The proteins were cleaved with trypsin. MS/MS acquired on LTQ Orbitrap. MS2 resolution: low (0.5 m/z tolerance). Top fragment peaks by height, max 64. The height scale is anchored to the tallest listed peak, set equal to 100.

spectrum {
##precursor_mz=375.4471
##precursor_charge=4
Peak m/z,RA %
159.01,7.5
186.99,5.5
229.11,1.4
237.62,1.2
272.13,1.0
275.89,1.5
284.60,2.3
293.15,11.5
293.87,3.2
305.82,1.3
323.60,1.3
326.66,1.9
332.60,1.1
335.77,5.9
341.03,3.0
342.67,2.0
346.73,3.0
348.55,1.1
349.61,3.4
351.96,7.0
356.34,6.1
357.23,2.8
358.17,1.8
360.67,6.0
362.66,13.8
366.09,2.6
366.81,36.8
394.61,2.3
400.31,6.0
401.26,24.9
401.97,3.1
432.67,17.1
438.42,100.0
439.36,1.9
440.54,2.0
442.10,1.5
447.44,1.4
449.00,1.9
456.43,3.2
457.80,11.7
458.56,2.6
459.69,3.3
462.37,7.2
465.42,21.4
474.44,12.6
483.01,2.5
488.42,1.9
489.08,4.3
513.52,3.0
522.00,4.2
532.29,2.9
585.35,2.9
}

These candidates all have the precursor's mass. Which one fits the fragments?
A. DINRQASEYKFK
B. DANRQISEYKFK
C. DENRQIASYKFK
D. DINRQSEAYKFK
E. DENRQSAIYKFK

Answer: B
Ion matches (b and y): 10 for A, 15 for B, 5 for C, 8 for D and 8 for E.

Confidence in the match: 99%
Fragment ions: 186.99 is b2; 293.15 is b5^2+ or y4^2+; 401.26 is y6^2+; 438.42 is y10^3+; 457.80 is y7^2+ or b8^2+; 522.00 is y8^2+